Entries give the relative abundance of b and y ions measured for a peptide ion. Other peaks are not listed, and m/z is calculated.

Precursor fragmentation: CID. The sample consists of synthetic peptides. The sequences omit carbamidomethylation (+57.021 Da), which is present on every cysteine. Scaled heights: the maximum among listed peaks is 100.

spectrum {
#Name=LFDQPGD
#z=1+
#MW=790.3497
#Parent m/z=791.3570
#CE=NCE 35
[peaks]
[261.160,20] b2+
[288.119,19] y3+
[376.187,16] b3+
[416.178,4] y4+
[504.245,100] b4+
[531.205,4] y5+
[601.298,7] b5+
[658.320,8] b6+
[678.273,2] y6+
}

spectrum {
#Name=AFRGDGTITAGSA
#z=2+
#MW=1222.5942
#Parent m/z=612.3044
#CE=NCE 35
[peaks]
[177.087,1] y2+
[234.108,7] y3+
[305.146,5] y4+
[375.214,3] b3+
[406.193,22] y5+
[460.235,5] b9++
[495.754,10] b10++
[503.252,2] y11++
[519.277,8] y6+
[524.265,22] b11++
[547.262,7] b5+
[567.781,100] b12++
[576.786,8] y12++
[677.346,3] y8+
[705.331,10] b7+
[818.416,59] b8+
[849.395,3] y10+
[919.463,31] b9+
[990.500,38] b10+
[1005.496,3] y11+
[1047.522,17] b11+
}

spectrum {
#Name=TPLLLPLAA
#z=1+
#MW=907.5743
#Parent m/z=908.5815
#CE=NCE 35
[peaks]
[312.192,5] b3+
[371.229,25] y4+
[425.276,21] b4+
[484.313,12] y5+
[538.360,100] b5+
[597.397,4] y6+
[635.413,5] b6+
[710.481,1] y7+
[748.497,23] b7+
[819.534,77] b8+
}

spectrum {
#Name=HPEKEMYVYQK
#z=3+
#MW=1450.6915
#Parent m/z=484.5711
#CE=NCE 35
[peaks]
[147.113,1] y1+
[235.119,5] b2+
[275.171,1] y2+
[311.153,2] b5++
[350.687,1] y5++
[376.673,3] b6++
[416.207,2] y6++
[438.235,13] y3+
[458.205,5] b7++
[507.739,3] b8++
[537.303,11] y4+
[544.776,1] y8++
[589.271,4] b9++
[609.297,2] y9++
[621.299,1] b5+
[653.300,7] b10++
[657.824,100] y10++
[700.366,10] y5+
[752.340,1] b6+
[831.407,4] y6+
[960.450,2] y7+
[1088.544,1] y8+
}